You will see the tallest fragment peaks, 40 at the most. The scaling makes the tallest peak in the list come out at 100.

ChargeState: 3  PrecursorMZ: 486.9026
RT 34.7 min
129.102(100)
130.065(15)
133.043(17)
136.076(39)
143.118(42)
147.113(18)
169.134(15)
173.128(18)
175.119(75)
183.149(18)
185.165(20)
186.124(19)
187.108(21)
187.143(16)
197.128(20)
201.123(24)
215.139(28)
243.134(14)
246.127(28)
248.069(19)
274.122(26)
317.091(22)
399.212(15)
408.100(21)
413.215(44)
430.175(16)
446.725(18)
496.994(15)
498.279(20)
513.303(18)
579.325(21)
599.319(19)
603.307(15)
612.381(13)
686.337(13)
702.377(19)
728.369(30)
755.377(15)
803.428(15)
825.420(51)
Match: SC[Carbamidomethyl]C[Carbamidomethyl]LIPQ[Deamidated]TVSHR
Probability correct: 99%
Formula: C59H99N19O20S2 | Calculated monoisotopic mass: 1457.6755 Da | Precursor mass error: +7.2 ppm | Explained intensity: 33% | Bonds covered: 9 of 11 | Protein's organism: Homo sapiens
Fragment ions: 175.12 -> y1; 825.42 -> y7; 413.22 -> y7^2+; 728.37 -> y6; 408.10 -> b3; 498.28 -> y4; 599.32 -> y5; 248.07 -> b2; 133.04 -> imm C(cam); 399.21 -> y3; 686.34 -> y11^2+

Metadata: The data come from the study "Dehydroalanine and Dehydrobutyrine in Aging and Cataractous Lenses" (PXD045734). This one is from Homo sapiens. Sample conditions: material: lens fiber cells; extract: urea-insoluble fraction; lens region: cortex. Proteins were cut into peptides with trypsin. Mass spectrometer Q Exactive, fragmentation HCD.